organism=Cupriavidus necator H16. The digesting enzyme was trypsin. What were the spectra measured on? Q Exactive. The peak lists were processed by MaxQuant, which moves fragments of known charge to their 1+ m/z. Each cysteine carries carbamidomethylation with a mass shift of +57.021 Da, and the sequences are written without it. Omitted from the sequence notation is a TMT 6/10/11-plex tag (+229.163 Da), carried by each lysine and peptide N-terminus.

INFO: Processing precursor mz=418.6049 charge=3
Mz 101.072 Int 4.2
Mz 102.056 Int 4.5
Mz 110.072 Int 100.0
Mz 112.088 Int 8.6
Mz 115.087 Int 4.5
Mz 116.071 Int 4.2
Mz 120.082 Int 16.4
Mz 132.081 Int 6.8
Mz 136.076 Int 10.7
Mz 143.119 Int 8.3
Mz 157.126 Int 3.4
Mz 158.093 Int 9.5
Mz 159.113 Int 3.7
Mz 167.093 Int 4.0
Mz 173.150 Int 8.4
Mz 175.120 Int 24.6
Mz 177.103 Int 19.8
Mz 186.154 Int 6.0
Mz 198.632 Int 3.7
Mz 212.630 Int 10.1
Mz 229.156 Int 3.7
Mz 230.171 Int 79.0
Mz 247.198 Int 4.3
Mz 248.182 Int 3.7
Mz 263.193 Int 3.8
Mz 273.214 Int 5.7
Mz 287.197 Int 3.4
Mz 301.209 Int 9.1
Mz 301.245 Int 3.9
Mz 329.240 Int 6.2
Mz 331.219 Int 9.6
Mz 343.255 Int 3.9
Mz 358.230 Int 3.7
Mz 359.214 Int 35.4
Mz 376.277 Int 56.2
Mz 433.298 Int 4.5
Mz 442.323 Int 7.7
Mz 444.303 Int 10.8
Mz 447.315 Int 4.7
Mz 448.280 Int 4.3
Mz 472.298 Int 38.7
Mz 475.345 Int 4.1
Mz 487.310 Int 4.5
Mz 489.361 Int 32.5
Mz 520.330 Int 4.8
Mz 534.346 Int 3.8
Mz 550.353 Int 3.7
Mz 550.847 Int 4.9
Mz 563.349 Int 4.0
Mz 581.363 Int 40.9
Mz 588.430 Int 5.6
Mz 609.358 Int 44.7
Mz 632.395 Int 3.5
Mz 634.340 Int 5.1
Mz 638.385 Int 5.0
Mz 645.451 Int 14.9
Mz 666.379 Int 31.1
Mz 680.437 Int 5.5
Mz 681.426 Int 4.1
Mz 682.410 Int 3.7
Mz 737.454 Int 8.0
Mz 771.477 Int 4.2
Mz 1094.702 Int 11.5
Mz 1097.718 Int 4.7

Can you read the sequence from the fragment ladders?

The precursor at m/z 418.6049, charge 3+, has a neutral mass of 1252.793 Da.

The y series goes from the C-terminus, and its starting value is water plus a proton (19.018):
y1 376.277: +357.259 = K(+229.16)
y2 489.361: +113.084 = L/I
y3 588.430: +99.069 = V
y4 645.451: +57.021 = G
End of the y ladder to MH+: 608.35 = residues not identified by this step

b ions, from the N-terminus, starting at a proton (1.007):
b1 359.214: +358.207 = E with the terminal +229.16
b2 472.298: +113.084 = L/I
b3 609.358: +137.060 = H
b4 666.379: +57.021 = G
From the final b ion to the whole peptide (MH+ minus water): 569.41 = residues not identified by this step

The peptide in the match is EIHGVLK, at 1252.791 Da by calculation. These steps cannot tell L from I.

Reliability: 99%
Annotated peaks:
102.056,E immonium
110.072,H immonium
230.171,whole tag
331.219,a1
359.214,b1
376.277,y1
444.303,a2
472.298,b2
489.361,y2
581.363,a3
588.430,y3
609.358,b3
638.385,a4
645.451,y4
666.379,b4